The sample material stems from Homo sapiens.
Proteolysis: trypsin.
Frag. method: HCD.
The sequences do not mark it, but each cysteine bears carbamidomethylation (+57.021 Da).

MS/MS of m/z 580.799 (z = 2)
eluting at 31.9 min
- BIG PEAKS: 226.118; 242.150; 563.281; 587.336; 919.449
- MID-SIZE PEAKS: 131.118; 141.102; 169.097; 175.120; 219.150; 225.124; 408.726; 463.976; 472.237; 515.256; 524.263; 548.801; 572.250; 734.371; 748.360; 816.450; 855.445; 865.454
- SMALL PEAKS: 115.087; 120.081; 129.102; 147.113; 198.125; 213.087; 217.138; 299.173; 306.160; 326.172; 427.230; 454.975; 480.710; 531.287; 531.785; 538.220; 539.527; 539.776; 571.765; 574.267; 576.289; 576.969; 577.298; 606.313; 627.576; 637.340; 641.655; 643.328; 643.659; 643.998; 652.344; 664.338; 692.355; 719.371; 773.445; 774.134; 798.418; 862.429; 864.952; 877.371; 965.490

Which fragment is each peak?
919.449: y8, 242.150: b2, 587.336: y5, 855.445: b8, 734.371: y6, 524.263: y9++, 548.801: parent-CH4SO++, 225.124: b2-NH3, 175.120: y1, 306.160: y2, 574.267: b5, 862.429: y7, 427.230: b4, 299.173: b3

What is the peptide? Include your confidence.
LQGQM(ox)PALMR
Conf.: 99%

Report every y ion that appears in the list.
y1, y2, y5, y6, y7, y8 and y9.